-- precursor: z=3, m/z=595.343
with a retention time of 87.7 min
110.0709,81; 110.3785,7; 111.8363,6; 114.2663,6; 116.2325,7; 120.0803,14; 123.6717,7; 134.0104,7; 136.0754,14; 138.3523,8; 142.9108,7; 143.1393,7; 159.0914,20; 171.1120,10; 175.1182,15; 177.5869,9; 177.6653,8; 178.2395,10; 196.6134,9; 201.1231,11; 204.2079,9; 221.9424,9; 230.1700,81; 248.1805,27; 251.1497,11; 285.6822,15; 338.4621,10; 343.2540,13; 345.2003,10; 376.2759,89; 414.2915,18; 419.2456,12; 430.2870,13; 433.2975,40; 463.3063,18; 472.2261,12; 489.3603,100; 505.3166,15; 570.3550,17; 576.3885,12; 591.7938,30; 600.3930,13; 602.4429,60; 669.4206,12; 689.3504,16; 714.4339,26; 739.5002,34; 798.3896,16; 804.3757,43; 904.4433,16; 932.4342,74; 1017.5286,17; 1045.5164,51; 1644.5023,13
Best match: [TMT6plex]-LAC[Carbamidomethyl]DDQIHILK[TMT6plex]
Est. probability: 0.99
Other possibilities: none
Calculated monoisotopic mass: 1783.0068 Da
Bond coverage: 9 of 10
From protein: Arachidonate 5-lipoxygenase (ALOX5, A0ABI7WXA6)
Protein's organism: Felis catus
Neutral mass: 1783.007 Da
Residues the ladder does not order: C3-D4
Labelled peaks:
110.0709,81 immonium H; 110.3785,7 unknown; 111.8363,6 unknown; 114.2663,6 unknown; 116.2325,7 unknown; 120.0803,14 unknown; 123.6717,7 unknown; 134.0104,7 unknown; 136.0754,14 unknown; 138.3523,8 unknown; 142.9108,7 unknown; 143.1393,7 unknown; 159.0914,20 unknown; 171.1120,10 unknown; 175.1182,15 unknown; 177.5869,9 unknown; 177.6653,8 unknown; 178.2395,10 unknown; 196.6134,9 unknown; 201.1231,11 unknown; 204.2079,9 unknown; 221.9424,9 unknown; 230.1700,81 whole tag; 248.1805,27 unknown; 251.1497,11 internal IH; 285.6822,15 unknown; 338.4621,10 unknown; 343.2540,13 b1; 345.2003,10 unknown; 376.2759,89 y1; 414.2915,18 b2; 419.2456,12 unknown; 430.2870,13 unknown; 433.2975,40 unknown; 463.3063,18 unknown; 472.2261,12 unknown; 489.3603,100 y2; 505.3166,15 unknown; 570.3550,17 unknown; 576.3885,12 unknown; 591.7938,30 b8^2+; 600.3930,13 unknown; 602.4429,60 y3; 669.4206,12 unknown; 689.3504,16 b4; 714.4339,26 unknown; 739.5002,34 y4; 798.3896,16 unknown; 804.3757,43 b5; 904.4433,16 a6; 932.4342,74 b6; 1017.5286,17 a7; 1045.5164,51 b7; 1644.5023,13 unknown

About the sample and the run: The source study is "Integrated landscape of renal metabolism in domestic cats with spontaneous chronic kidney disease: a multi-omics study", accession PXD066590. Source species: Felis catus. Recorded for this sample: material: kidney medulla. The sample was digested using trypsin. The instrument in this experiment was Orbitrap Fusion Lumos.